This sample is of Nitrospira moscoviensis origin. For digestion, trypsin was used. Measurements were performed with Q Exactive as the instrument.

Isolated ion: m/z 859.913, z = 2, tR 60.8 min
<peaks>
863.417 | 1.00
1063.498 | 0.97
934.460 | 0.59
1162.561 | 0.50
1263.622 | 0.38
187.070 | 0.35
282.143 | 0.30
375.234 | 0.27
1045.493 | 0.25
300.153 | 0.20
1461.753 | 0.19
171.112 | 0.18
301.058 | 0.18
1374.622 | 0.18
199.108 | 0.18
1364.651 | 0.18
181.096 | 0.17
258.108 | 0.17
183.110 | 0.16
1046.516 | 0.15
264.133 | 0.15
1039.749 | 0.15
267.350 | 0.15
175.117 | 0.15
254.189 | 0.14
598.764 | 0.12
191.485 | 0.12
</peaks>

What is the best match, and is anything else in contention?
GEAPTTVEAPFEDVTR - very high

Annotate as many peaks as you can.
ion	m/z
internal PT-CO	171.112
y1	175.117
internal PT-H2O	181.096
b2	187.070
internal PT	199.108
b3	258.108
internal PTT-H2O	282.143
internal PTT	300.153
y3	375.234
y7	863.417
y8	934.460
y9-H2O	1045.493
y9	1063.498
y10	1162.561
y11	1263.622
y12	1364.651

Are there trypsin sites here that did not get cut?
None.